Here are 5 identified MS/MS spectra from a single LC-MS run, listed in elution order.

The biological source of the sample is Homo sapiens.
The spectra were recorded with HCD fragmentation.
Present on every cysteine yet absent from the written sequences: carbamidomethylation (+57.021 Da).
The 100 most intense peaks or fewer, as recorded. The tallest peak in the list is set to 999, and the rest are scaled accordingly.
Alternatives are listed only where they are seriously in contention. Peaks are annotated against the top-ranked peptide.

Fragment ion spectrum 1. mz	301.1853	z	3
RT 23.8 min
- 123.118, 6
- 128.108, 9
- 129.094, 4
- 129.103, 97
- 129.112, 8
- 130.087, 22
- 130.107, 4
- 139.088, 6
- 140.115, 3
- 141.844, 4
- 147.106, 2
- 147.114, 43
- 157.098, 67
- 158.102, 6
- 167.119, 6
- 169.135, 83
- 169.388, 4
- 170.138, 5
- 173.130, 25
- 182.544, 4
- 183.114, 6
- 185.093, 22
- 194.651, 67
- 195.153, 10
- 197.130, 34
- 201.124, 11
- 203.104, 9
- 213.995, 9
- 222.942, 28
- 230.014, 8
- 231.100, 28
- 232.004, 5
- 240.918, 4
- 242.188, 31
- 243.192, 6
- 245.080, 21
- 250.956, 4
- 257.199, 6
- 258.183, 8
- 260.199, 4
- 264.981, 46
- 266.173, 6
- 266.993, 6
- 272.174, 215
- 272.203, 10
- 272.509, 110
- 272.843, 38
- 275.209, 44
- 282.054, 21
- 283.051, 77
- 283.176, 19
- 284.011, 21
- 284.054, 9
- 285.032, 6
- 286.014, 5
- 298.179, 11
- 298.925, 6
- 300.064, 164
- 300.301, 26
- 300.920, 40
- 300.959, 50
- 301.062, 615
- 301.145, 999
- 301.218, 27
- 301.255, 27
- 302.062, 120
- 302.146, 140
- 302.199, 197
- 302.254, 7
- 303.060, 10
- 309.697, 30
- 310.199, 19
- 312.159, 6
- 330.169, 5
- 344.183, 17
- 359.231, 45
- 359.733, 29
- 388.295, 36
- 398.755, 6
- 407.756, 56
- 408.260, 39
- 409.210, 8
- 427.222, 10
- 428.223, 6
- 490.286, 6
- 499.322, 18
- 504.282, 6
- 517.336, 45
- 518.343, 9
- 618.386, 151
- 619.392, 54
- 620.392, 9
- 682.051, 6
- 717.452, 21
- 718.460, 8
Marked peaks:
129.103 → y1-H2O
130.087 → y1-NH3
130.107 → y1-H2O isotope
147.114 → y1
157.098 → a2
158.102 → a2 isotope
169.135 → internal PV-CO
170.138 → internal PV-CO isotope
173.130 → internal VT-CO
183.114 → internal VT-H2O
185.093 → b2
194.651 → y3++
195.153 → y3++ isotope
197.130 → internal PV
201.124 → internal VT
203.104 → internal TE-CO
231.100 → internal TE
242.188 → internal LK
243.192 → internal LK isotope
257.199 → y2-H2O
258.183 → y2-NH3
272.174 → y7+++
272.509 → y7+++ isotope
272.843 → y7+++ 2nd isotope
275.209 → y2
298.179 → internal PVT
309.697 → y5++
310.199 → y5++ isotope
312.159 → internal VTE-H2O
330.169 → internal VTE
344.183 → internal TEL
359.231 → y6++
359.733 → y6++ isotope
388.295 → y3
398.755 → y7-H2O++
407.756 → y7++
408.260 → y7++ isotope
427.222 → internal PVTE
428.223 → internal PVTE isotope
499.322 → y4-H2O
517.336 → y4
518.343 → y4 isotope
618.386 → y5
619.392 → y5 isotope
620.392 → y5 2nd isotope
717.452 → y6
718.460 → y6 isotope
Call: SPVTELKK
Match confidence: almost certain, 99%
Calculated monoisotopic mass: 900.5280 Da; Mass error: +6.7 ppm; Share of listed intensity explained: 37%; Residues whose order the peaks leave open: none

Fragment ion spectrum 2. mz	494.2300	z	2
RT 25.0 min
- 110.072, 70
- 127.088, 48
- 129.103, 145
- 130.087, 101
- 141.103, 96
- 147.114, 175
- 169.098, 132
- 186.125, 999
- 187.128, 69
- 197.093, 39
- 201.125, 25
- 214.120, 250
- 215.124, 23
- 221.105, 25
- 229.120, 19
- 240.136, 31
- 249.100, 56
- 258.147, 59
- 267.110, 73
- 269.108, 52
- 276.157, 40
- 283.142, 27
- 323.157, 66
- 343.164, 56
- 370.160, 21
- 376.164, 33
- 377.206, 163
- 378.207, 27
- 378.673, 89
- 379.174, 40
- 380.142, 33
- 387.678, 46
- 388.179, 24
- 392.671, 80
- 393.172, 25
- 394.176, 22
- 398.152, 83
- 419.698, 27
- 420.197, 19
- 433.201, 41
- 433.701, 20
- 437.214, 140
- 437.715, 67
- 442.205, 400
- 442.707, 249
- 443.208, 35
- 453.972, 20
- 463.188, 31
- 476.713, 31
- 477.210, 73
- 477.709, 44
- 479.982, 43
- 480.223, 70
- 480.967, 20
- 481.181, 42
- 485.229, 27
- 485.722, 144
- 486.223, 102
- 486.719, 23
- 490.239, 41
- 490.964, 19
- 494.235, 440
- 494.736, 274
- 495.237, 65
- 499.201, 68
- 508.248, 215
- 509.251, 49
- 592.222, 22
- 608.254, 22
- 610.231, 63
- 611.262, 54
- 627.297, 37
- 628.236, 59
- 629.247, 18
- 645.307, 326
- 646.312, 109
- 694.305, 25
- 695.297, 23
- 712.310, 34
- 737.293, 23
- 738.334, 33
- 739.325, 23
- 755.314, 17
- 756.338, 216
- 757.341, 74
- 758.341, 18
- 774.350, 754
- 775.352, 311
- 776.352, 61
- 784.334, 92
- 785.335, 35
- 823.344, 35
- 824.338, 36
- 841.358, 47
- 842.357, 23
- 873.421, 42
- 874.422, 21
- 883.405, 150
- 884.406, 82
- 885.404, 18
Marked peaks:
110.072 → immonium H
129.103 → y1-H2O
130.087 → y1-NH3
147.114 → y1
186.125 → a2
187.128 → a2 isotope
197.093 → b2-NH3
201.125 → internal VE-CO
214.120 → b2
215.124 → b2 isotope
229.120 → internal VE
249.100 → internal EH-H2O
258.147 → y2-H2O
267.110 → internal EH
269.108 → internal HM
276.157 → y2
323.157 → y5++
343.164 → b3
377.206 → y3
378.207 → y3 isotope
378.673 → y6-H2O++
379.174 → y6-H2O++ isotope
380.142 → internal EHM-H2O
387.678 → y6++
388.179 → y6++ isotope
398.152 → internal EHM
437.214 → y7++
437.715 → y7++ isotope
480.223 → b4
485.229 → parent-H2O++
485.722 → parent-NH3++
486.223 → parent-NH3++ isotope
490.239 → y4-H2O
494.235 → parent++
494.736 → parent++ isotope
495.237 → parent++ 2nd isotope
499.201 → internal EHMT
508.248 → y4
509.251 → y4 isotope
611.262 → b5
627.297 → y5-H2O
645.307 → y5
646.312 → y5 isotope
694.305 → b6-H2O
712.310 → b6
756.338 → y6-H2O
757.341 → y6-H2O isotope
758.341 → y6-H2O 2nd isotope
774.350 → y6
775.352 → y6 isotope
776.352 → y6 2nd isotope
823.344 → b7-H2O
824.338 → b7-NH3
841.358 → b7
842.357 → b7 isotope
873.421 → y7
874.422 → y7 isotope
Call: NVEHMTEK
Match confidence: highly likely, 90%
Calculated monoisotopic mass: 986.4491 Da; Mass error: -3.7 ppm; Share of listed intensity explained: 74%; Residues whose order the peaks leave open: none

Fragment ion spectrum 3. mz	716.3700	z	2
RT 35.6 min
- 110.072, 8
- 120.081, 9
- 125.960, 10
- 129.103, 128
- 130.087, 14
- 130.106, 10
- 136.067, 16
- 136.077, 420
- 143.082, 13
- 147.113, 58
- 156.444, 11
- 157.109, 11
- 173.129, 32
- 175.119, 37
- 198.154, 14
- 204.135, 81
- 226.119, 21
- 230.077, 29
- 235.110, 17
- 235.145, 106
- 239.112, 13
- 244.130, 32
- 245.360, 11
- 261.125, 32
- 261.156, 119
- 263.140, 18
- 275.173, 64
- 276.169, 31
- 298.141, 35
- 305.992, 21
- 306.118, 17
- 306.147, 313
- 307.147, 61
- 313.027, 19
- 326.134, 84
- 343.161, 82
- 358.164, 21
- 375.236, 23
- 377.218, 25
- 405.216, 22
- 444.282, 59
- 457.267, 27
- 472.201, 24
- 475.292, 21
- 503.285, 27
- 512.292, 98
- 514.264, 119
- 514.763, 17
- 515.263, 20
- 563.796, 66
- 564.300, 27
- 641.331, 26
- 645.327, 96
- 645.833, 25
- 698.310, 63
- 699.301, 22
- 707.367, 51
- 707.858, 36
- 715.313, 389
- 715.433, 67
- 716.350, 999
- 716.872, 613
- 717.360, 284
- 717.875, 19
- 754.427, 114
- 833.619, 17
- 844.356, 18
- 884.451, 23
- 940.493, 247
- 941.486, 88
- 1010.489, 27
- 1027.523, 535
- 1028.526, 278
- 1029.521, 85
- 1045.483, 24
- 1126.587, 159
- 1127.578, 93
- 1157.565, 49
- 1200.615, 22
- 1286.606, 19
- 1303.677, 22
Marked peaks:
110.072 → immonium H
136.077 → immonium Y
143.082 → b2
157.109 → y1-H2O
175.119 → y1
226.119 → internal VSG-H2O
235.110 → internal AY
235.145 → internal YV-CO
244.130 → internal VSG
263.140 → internal YV
276.169 → y2
306.147 → b3
375.236 → y3
377.218 → a4
405.216 → b4
512.292 → y4
514.264 → y9++
514.763 → y9++ isotope
515.263 → y9++ 2nd isotope
563.796 → y10++
564.300 → y10++ isotope
641.331 → y5
645.327 → y11++
645.833 → y11++ isotope
707.367 → parent-H2O++
707.858 → parent-NH3++
754.427 → y6
940.493 → y8
1010.489 → y9-NH3
1027.523 → y9
1028.526 → y9 isotope
1029.521 → y9 2nd isotope
1126.587 → y10
Call: AAYVSGELEHVTR
Match confidence: almost certain, 99%
Calculated monoisotopic mass: 1430.7154 Da; Mass error: +7.0 ppm; Share of listed intensity explained: 44%; Residues whose order the peaks leave open: G6-E7

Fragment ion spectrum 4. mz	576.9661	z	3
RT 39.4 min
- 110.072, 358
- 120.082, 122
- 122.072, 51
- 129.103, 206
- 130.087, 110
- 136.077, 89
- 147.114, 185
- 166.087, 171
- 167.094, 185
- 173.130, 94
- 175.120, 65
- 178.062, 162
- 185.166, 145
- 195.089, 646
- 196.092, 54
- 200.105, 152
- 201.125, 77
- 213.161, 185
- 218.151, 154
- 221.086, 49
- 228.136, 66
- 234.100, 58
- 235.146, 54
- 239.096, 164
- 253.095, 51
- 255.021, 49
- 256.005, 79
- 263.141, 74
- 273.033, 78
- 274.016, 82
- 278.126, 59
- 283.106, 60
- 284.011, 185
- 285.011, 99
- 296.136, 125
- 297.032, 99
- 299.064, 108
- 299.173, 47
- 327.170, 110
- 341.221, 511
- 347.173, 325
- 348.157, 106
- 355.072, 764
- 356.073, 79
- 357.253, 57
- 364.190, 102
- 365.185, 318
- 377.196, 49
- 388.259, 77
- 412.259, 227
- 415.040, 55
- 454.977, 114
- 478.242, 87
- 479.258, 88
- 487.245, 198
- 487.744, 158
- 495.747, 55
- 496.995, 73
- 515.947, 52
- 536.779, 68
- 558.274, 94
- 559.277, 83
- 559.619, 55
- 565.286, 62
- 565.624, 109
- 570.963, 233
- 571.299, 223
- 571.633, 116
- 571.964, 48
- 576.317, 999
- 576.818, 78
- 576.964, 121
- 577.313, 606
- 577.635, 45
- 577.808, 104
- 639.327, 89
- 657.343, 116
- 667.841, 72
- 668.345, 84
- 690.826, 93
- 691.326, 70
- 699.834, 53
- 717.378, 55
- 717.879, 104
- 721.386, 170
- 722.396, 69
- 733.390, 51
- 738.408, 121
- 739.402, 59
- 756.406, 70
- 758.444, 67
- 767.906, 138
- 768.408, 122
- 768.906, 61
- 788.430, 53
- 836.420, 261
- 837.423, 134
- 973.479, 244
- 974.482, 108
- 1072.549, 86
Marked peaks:
110.072 → immonium H
120.082 → immonium F
129.103 → y1-H2O
130.087 → y1-NH3
136.077 → immonium Y
147.114 → y1
167.094 → a2
195.089 → b2
196.092 → b2 isotope
201.125 → y2-NH3
218.151 → y2
235.146 → internal VY-CO
253.095 → internal HD
263.141 → internal VY
278.126 → b3-H2O
296.136 → b3
364.190 → internal TVY
377.196 → b4-H2O
388.259 → y4
478.242 → y9-H2O++
487.245 → y9++
487.744 → y9++ isotope
495.747 → b9-H2O++
536.779 → y10++
558.274 → b5
570.963 → parent-H2O+++
571.299 → parent-H2O+++ isotope
571.633 → parent-H2O+++ 2nd isotope
571.964 → parent-H2O+++ 3rd isotope
576.964 → parent+++
639.327 → b6-H2O
657.343 → b6
667.841 → y12++
668.345 → y12++ isotope
690.826 → b13-H2O++
691.326 → b13-H2O++ isotope
699.834 → b13++
717.378 → y13++
721.386 → y7
722.396 → y7 isotope
738.408 → b7-H2O
756.406 → b7
767.906 → y14++
768.408 → y14++ isotope
768.906 → y14++ 2nd isotope
836.420 → y8
837.423 → y8 isotope
973.479 → y9
974.482 → y9 isotope
1072.549 → y10
Call: GHTVYVVHDGFEGLAK
Match confidence: almost certain, 99%
Calculated monoisotopic mass: 1727.8631 Da; Mass error: +7.7 ppm; Share of listed intensity explained: 46%; Residues whose order the peaks leave open: G1-H2, G10-E12

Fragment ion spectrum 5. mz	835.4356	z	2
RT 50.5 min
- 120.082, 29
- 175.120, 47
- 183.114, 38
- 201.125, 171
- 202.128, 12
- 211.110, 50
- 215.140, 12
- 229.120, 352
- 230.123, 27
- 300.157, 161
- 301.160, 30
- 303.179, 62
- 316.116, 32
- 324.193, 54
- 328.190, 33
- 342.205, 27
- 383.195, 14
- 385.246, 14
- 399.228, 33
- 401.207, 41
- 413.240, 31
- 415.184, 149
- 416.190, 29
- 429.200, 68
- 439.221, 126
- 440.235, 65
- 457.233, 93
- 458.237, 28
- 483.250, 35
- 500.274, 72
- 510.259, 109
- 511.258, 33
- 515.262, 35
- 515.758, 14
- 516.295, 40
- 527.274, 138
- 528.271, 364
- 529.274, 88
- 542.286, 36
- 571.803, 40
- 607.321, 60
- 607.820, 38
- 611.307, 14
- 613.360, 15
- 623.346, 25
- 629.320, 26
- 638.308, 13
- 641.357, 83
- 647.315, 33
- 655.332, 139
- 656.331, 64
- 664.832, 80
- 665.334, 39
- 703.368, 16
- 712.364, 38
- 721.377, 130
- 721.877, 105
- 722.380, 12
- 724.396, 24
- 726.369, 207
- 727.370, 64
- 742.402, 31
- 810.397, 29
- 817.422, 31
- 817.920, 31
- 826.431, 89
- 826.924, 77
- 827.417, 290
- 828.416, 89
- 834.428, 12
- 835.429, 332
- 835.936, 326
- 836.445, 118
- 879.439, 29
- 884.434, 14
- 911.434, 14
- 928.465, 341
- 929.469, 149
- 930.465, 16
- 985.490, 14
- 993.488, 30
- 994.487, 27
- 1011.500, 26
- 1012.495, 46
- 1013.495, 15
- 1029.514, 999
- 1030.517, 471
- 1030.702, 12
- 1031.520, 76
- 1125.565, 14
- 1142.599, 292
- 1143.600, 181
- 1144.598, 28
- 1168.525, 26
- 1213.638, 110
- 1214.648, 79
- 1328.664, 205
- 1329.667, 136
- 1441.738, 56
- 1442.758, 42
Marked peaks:
175.120 → y1
201.125 → a2
202.128 → a2 isotope
211.110 → b2-H2O
215.140 → internal IT
229.120 → b2
230.123 → b2 isotope
300.157 → internal IDA
301.160 → internal IDA isotope
303.179 → y2
324.193 → b3-H2O
328.190 → internal VID
342.205 → b3
399.228 → internal VIDA
401.207 → internal DAIT
413.240 → internal IDAI
439.221 → b4-H2O
440.235 → y3
457.233 → b4
458.237 → b4 isotope
500.274 → a5
510.259 → b5-H2O
511.258 → b5-H2O isotope
515.262 → y9++
515.758 → y9++ isotope
527.274 → y4
528.271 → b5
529.274 → b5 isotope
571.803 → y10++
607.321 → y11++
607.820 → y11++ isotope
613.360 → a6
623.346 → b6-H2O
638.308 → y5-NH3
641.357 → b6
655.332 → y5
656.331 → y5 isotope
664.832 → y12++
665.334 → y12++ isotope
721.377 → y13++
721.877 → y13++ isotope
722.380 → y13++ 2nd isotope
724.396 → b7-H2O
726.369 → y6
727.370 → y6 isotope
742.402 → b7
810.397 → y7-NH3
826.431 → parent-H2O++
827.417 → y7
828.416 → y7 isotope
835.429 → parent++
835.936 → parent++ isotope
836.445 → parent++ 2nd isotope
911.434 → y8-NH3
928.465 → y8
929.469 → y8 isotope
930.465 → y8 2nd isotope
1011.500 → y9-H2O
1012.495 → y9-NH3
1013.495 → y9-NH3 isotope
1029.514 → y9
1030.517 → y9 isotope
1031.520 → y9 2nd isotope
1142.599 → y10
1143.600 → y10 isotope
1144.598 → y10 2nd isotope
1213.638 → y11
1214.648 → y11 isotope
1328.664 → y12
1329.667 → y12 isotope
1441.738 → y13
Call: EVIDAITTTAQSHQR
Match confidence: almost certain, 99%
Calculated monoisotopic mass: 1668.8431 Da; Mass error: +8.1 ppm; Share of listed intensity explained: 89%; Residues whose order the peaks leave open: E1-V2